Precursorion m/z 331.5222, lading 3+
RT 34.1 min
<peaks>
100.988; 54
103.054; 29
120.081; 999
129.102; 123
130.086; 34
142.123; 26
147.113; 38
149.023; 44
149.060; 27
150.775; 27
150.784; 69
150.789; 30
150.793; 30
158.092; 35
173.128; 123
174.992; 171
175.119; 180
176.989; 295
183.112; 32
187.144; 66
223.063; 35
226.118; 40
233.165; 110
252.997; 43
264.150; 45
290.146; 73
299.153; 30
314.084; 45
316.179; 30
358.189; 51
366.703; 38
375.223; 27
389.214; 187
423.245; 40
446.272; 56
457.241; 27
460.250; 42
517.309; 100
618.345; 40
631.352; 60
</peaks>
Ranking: {"FLTNKVDR": "near certain, 99%"}
PTMs: none
Monoisotopic mass: 991.5451 Da
Cleavages seen: 7 of 7
Species: Chlamydomonas reinhardtii
Neutral mass: 991.545 Da
Residues whose order the peaks leave open: none
Matched peaks:
y1 +R: 175.12
y2 +D: 290.15
y3 +V: 389.21
y4 +K: 517.31
y5 +N: 631.35
y5²⁺: 316.18
y6²⁺ +T: 366.70
y7²⁺ +L: 423.25
y1-NH3: 158.09
y6-NH3²⁺: 358.19
a2: 233.17
NKVD internal: 457.24
immonium F: 120.08

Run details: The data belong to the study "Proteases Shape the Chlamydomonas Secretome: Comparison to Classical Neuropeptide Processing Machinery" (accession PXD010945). The sample originates from Chlamydomonas reinhardtii. For digestion, trypsin was used. Source instrument: Orbitrap Fusion.